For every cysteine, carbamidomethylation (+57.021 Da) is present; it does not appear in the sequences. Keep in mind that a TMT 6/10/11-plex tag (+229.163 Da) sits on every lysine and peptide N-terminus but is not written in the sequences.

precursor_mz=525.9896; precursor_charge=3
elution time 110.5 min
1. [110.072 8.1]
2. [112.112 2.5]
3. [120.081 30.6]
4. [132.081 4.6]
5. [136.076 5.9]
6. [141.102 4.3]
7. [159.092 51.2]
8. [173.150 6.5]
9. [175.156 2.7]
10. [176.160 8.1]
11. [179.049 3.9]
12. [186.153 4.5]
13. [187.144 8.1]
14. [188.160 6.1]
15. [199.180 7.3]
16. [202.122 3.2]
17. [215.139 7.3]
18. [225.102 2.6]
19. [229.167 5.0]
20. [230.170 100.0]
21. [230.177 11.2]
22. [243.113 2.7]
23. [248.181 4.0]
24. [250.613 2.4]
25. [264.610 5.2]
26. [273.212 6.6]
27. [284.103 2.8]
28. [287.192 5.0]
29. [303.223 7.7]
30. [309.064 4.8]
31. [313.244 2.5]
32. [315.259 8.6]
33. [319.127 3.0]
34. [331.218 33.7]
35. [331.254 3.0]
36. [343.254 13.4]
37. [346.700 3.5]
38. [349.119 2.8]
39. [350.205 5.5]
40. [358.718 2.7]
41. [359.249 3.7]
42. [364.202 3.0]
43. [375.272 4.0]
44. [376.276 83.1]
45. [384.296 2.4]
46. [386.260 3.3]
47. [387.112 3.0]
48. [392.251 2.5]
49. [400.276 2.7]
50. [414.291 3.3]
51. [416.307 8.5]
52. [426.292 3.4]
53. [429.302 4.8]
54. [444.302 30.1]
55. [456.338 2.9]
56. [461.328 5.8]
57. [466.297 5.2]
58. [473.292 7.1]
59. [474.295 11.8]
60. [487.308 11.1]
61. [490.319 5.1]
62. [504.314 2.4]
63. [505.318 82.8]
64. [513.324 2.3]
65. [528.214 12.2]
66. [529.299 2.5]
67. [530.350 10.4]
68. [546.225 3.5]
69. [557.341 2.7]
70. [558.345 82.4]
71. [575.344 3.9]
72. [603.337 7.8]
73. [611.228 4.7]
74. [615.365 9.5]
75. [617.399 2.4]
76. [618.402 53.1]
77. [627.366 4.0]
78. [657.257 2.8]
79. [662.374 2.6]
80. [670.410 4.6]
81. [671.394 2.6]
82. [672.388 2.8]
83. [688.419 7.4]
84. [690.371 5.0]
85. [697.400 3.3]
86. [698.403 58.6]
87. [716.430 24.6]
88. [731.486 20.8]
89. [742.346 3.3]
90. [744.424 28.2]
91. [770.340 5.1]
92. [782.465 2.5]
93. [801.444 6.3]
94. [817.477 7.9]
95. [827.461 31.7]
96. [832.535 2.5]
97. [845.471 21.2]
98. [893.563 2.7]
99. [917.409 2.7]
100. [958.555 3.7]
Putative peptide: TINWTLLEK (very high, 99%)
Elemental formula: C68[13C]8H124N14[15N]2O19; Monoisotopic mass: 1574.9438 Da; Explained intensity: 62%; Backbone bonds with an ion: 8 of 8; From protein: Protein kinase C delta type (PRKCD, Q05655); Protein positions: 605-613; Order taken from the database: none
Fragment assignments: 376.276: y1; 505.318: y2; 618.402: y3; 731.486: y4; 832.535: y5; 331.218: b1; 444.302: b2; 558.345: b3; 744.424: b4; 845.471: b5; 958.555: b6; 359.249: y1-NH3; 487.308: y2-H2O; 426.292: b2-H2O; 827.461: b5-H2O; 303.223: a1; 416.307: a2; 530.350: a3; 716.430: a4; 817.477: a5; 187.144: internal TL-CO; 215.139: internal TL; 159.092: imm(W); 230.170: cleaved tag

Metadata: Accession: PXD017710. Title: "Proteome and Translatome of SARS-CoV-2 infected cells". Sample species: Homo sapiens. Recorded for this sample: run type: fraction series; material: cells; fraction: 7. Proteolytic enzyme: trypsin. Setup: Q Exactive HF, HCD.